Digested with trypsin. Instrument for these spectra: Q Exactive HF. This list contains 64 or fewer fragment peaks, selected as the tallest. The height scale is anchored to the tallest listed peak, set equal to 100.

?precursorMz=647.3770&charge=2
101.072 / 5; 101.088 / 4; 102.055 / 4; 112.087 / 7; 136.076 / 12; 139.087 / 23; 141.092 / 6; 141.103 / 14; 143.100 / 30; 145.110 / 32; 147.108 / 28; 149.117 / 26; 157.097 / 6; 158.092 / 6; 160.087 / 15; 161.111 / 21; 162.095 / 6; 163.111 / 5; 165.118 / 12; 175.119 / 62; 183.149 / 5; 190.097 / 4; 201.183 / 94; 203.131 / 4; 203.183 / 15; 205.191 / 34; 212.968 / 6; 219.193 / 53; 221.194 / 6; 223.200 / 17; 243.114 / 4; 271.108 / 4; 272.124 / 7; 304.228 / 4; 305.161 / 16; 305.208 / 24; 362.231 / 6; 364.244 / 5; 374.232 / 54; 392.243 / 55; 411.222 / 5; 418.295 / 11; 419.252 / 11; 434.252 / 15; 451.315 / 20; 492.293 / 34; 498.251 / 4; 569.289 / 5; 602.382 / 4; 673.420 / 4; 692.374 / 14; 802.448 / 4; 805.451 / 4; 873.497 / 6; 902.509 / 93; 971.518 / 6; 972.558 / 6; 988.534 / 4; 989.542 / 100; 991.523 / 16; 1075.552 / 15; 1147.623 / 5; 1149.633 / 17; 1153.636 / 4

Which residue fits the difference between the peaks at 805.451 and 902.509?
A residue mass of 97.053, that of proline (P), matches the observed gap of 97.058.

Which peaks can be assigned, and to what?
175.12 y1+
492.29 y4+
692.37 y6+
805.45 y7+
902.51 y8+
392.24 b1+
602.38 b3+
673.42 b4+
802.45 b5+
873.50 b6+
972.56 b7+
158.09 y1-NH3+
305.16 y2-NH3+
364.24 a1+
272.12 int AEA
411.22 int PIAE
102.06 immonium E
112.09 immonium R-NH3

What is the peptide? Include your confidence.
[iTRAQ8plex]-SPIAEAVFR [secure]

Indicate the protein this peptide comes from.
Low molecular weight phosphotyrosine protein phosphatase (A0A3Q1FYA6), residues 36 to 44; it is shared, with other genes numbering 2.

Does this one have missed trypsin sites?
Count: 0.

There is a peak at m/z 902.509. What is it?
Identity of m/z 902.509: y8+ - the last 8 residues (PIAEAVFR), charge 1+.

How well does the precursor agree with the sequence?
The m/z should be 647.3770 in theory, so the error is -0.1 ppm.